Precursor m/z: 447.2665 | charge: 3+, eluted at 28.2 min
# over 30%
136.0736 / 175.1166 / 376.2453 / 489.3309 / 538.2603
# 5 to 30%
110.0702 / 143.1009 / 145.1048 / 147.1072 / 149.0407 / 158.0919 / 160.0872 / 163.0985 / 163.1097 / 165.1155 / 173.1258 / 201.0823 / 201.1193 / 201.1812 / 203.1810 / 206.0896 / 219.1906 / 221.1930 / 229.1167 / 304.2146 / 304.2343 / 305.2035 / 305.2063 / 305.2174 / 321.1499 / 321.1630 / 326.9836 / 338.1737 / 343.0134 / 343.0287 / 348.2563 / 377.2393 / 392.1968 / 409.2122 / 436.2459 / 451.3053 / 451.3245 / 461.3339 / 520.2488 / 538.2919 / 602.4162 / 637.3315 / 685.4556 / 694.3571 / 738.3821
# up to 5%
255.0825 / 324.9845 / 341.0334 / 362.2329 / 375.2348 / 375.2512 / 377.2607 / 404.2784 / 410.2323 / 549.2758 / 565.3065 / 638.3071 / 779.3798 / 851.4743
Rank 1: (+304.21)-ALLTVEAYR [almost certain, 99%]
Modifications: an iTRAQ 8-plex tag on the N-terminus | Molecular formula: C54[13C]7H102N15[15N]O17 | Precursor error: -2.8 ppm | Intensity explained: 52% | Bonds covered: 7 of 8 | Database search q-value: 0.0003 | Protein match: Uncharacterized protein (TEU_08165, A0A097QV02) | Residues: 28-36 | Neutral mass: 1338.778 Da
Fragment annotation: 175.12 -> y(1) | 409.21 -> y(3) | 538.26 -> y(4) | 637.33 -> y(5) | 738.38 -> y(6) | 851.47 -> y(7) | 376.25 -> b(1) | 489.33 -> b(2) | 602.42 -> b(3) | 158.09 -> y(1)-NH3 | 321.15 -> y(2)-NH3 | 392.20 -> y(3)-NH3 | 520.25 -> y(4)-H2O | 685.46 -> b(4)-H2O | 348.26 -> a(1) | 461.33 -> a(2) | 229.12 -> int. VE | 136.07 -> immonium Y

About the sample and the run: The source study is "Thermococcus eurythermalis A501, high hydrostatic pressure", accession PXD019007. Sample source (organism): Thermococcus eurythermalis. Experimental condition: strain: A501; material: cells; medium: Thermococcales rich medium; genome: CP008887-CP008888. The protease here was trypsin. The instrument was TripleTOF 5600.